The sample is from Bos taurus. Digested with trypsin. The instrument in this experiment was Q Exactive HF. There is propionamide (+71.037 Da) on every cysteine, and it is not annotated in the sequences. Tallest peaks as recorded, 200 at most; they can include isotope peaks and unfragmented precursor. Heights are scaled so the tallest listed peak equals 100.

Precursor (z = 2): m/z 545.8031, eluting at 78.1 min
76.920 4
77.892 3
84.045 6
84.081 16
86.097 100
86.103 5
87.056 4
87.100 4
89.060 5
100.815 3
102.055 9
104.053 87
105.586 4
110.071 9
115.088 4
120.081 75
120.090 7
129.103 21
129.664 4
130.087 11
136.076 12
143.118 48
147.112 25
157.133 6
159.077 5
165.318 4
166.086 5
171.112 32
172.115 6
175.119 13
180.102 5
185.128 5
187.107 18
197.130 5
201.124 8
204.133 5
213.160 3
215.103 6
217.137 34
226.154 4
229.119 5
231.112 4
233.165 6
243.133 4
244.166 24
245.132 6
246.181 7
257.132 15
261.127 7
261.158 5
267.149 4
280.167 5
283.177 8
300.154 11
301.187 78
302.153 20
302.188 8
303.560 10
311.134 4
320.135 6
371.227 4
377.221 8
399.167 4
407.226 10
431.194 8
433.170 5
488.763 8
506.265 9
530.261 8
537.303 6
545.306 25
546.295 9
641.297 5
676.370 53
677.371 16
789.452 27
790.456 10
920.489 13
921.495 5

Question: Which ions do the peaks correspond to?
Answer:
y1+ +K	147.11
y2+ +V	246.18
y3+ +M	377.22
y4+ +E	506.27
y6+ +GI	676.37
y7+ +I	789.45
y8+ +M	920.49
b2+ +GL	171.11
b3+ +M	302.15
y1-H2O+	129.10
y1-NH3+	130.09
a2+	143.12
int. LM-CO	217.14
int. IE	243.13
int. LM	245.13
int. GIE	300.15
int. GIEM	431.19
imm E-H2O	84.05
imm K-NH3	84.08
imm L/I	86.10
imm E	102.06
imm M	104.05
imm L/I 13C	87.10
b2+ 13C	172.12
y6+ 13C	677.37
y7+ 13C	790.46
y8+ 13C	921.50

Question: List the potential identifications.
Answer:
1. GLMIGIEMVK, 99%

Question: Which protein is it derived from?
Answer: Alanine--glyoxylate aminotransferase 2, mitochondrial (AGXT2, Q17QF0), residues 435 to 444.

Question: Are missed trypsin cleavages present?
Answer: None.